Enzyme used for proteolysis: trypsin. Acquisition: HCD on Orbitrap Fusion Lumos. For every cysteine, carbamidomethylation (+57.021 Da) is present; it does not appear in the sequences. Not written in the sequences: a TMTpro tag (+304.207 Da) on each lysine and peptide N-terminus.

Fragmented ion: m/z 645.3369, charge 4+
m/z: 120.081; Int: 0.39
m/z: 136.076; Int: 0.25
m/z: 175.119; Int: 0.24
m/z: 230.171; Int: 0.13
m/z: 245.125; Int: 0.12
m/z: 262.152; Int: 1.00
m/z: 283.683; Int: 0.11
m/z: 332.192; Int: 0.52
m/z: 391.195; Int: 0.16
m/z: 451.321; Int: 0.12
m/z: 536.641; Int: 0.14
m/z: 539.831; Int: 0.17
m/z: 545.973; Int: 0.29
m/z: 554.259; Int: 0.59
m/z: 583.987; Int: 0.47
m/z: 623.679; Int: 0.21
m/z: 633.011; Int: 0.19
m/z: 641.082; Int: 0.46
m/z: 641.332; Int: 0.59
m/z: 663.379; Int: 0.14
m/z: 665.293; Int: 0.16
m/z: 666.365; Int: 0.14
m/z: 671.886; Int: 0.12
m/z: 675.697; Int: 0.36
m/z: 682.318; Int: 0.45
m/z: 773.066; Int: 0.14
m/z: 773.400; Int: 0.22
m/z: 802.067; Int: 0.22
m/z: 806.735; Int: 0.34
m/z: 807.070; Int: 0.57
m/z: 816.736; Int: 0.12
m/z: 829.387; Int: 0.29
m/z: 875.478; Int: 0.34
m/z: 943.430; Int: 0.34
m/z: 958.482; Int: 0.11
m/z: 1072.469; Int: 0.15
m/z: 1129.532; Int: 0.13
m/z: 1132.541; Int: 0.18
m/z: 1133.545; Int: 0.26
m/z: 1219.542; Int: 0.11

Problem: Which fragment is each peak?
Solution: {"immonium F": 120.081, "immonium Y": 136.076, "y1": 175.119, "y2-NH3": 245.125, "y2": 262.152, "b3 2+": 332.192, "y3": 391.195, "b4-NH3 2+": 539.831, "b8 3+": 545.973, "y4": 554.259, "b9 3+": 583.987, "b10 3+": 633.011, "parent-NH3 4+": 641.082, "parent-NH3 4+ M+1": 641.332, "b3": 663.379, "y5-NH3": 665.293, "b6-NH3 2+": 671.886, "b11 3+": 675.697, "y5": 682.318, "b13 3+": 773.066, "b13 3+ M+1": 773.400, "y6": 829.387, "b9 2+": 875.478, "y7": 943.430, "y12 2+": 958.482, "y8": 1072.469, "y9": 1219.542}

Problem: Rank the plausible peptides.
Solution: RSDKYTFENFQYESR - near certain

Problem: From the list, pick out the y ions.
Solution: y1, y2, y3, y4, y5, y6, y7, y8, y9 and y12.

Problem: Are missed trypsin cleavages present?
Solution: Missed cleavages: 2; C-terminal to R1 and K4.

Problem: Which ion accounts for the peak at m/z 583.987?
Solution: The ion observed at m/z 583.987 is b9 3+. It represents the first 9 residues (RSDKYTFEN), charge 3+.

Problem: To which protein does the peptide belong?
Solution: Myozenin-2 (Myoz2, Q9JJW5), residues 64 to 78.